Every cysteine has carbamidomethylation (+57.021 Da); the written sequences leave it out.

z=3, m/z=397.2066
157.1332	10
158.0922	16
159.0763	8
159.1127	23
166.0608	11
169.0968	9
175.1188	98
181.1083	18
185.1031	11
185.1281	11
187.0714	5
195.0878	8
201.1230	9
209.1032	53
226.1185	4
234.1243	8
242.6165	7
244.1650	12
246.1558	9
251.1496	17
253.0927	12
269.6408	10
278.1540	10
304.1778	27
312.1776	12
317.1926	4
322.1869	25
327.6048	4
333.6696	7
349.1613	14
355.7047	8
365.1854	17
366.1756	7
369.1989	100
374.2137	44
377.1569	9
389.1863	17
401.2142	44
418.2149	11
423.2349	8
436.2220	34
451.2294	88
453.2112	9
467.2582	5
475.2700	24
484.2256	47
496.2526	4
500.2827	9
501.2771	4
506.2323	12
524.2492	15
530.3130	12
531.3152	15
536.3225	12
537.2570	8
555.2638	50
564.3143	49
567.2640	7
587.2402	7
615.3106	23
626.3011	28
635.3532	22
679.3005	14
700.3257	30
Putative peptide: HALELAADGHR (prob. 0.99)
Modifications: none
Error: -1.7 ppm
Backbone bonds with an ion: 9 of 10
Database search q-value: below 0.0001
Species: Ruegeria pomeroyi
Neutral mass: 1188.598 Da
Annotated peaks: 175.1188: y1; 312.1776: y2; 369.1989: y3; 185.1031: y3++; 484.2256: y4; 242.6165: y4++; 555.2638: y5; 626.3011: y6; 209.1032: b2; 322.1869: b3; 451.2294: b4; 226.1185: b4++; 564.3143: b5; 635.3532: b6; 158.0922: y1-NH3; 537.2570: y5-H2O; 304.1778: b3-H2O; 181.1083: a2; 423.2349: a4; 536.3225: a5; 157.1332: AL-CO internal; 159.0763: AD-CO internal; 185.1281: AL internal; 187.0714: AD internal; 195.0878: GH internal

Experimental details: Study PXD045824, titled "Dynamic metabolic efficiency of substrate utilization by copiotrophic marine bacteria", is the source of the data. Species in the dataset: Alteromonas macleodii and Ruegeria pomeroyi DSS-3. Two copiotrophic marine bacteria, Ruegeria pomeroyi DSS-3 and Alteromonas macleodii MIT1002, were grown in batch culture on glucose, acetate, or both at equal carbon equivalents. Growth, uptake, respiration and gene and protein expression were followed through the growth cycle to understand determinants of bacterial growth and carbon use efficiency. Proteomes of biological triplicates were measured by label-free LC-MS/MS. Sample details: strain: DSS-3; material: cells; medium: acetate. Protein cleavage by trypsin. Note that the instrument was Orbitrap Fusion.